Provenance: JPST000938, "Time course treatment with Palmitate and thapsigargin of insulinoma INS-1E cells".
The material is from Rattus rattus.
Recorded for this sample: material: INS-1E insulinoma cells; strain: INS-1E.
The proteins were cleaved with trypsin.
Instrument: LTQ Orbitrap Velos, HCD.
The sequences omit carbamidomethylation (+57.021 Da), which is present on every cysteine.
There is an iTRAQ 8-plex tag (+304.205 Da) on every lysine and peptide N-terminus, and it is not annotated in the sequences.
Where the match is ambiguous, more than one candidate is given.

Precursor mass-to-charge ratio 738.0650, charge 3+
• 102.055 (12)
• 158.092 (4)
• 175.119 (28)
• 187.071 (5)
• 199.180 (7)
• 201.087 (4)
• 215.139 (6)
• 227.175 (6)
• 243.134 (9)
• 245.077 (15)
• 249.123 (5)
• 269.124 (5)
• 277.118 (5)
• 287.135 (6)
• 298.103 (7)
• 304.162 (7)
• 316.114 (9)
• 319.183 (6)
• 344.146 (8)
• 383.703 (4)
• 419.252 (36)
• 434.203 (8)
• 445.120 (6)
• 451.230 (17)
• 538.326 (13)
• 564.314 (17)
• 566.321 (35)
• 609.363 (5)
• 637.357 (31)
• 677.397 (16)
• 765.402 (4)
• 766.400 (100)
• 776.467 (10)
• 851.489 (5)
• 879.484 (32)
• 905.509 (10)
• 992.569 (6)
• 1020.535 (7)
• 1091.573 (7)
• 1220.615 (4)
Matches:
- NFAEIIEADEVLLFER	high
Elemental formula: C94[13C]7H158N23[15N]O31; Calculated monoisotopic mass: 2211.1730 Da; Precursor error: +0.1 ppm; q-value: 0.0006; Protein match: Ras-related GTP-binding protein B (RragB, Q63487); Protein positions: 254-269; Measured neutral mass: 2211.173 Da; Residues whose order the peaks leave open: none
Annotated peaks: {"E immonium": 102.055, "y1-NH3": 158.092, "y1": 175.119, "internal AD": 187.071, "internal II-CO": 199.180, "internal AE": 201.087, "internal EI-CO": 215.139, "internal II": 227.175, "internal EI": 243.134, "internal DE": 245.077, "internal FE-CO": 249.123, "internal FE": 277.118, "y2-NH3": 287.135, "internal EAD-H2O": 298.103, "y2": 304.162, "internal EAD": 316.114, "internal DEV": 344.146, "b1": 419.252, "y3-NH3": 434.203, "y3": 451.230, "a2": 538.326, "y4": 564.314, "b2": 566.321, "a3": 609.363, "b3": 637.357, "y5": 677.397, "b4": 766.400, "y6": 776.467, "a5": 851.489, "b5": 879.484, "y7": 905.509, "b6": 992.569, "y8": 1020.535, "y9": 1091.573, "y10": 1220.615}